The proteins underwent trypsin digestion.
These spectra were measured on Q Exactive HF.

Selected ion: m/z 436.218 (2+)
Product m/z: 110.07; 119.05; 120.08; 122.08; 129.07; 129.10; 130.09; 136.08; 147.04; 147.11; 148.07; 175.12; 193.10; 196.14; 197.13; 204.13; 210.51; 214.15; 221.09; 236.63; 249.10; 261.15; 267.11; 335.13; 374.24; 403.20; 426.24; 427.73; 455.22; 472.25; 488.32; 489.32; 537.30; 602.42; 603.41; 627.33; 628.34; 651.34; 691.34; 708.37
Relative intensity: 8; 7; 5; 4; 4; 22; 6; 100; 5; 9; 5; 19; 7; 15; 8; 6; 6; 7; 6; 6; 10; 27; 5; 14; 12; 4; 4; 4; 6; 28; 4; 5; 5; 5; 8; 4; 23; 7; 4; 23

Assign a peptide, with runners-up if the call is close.
YGNYIGGK (secure)

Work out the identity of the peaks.
129.10 -> y1-18 | 130.09 -> y1-17 | 136.08 -> immonium Y | 147.11 -> y1 | 193.10 -> a2 | 204.13 -> y2 | 221.09 -> b2 | 261.15 -> y3 | 335.13 -> b3 | 374.24 -> y4 | 537.30 -> y5 | 651.34 -> y6 | 691.34 -> y7-17 | 708.37 -> y7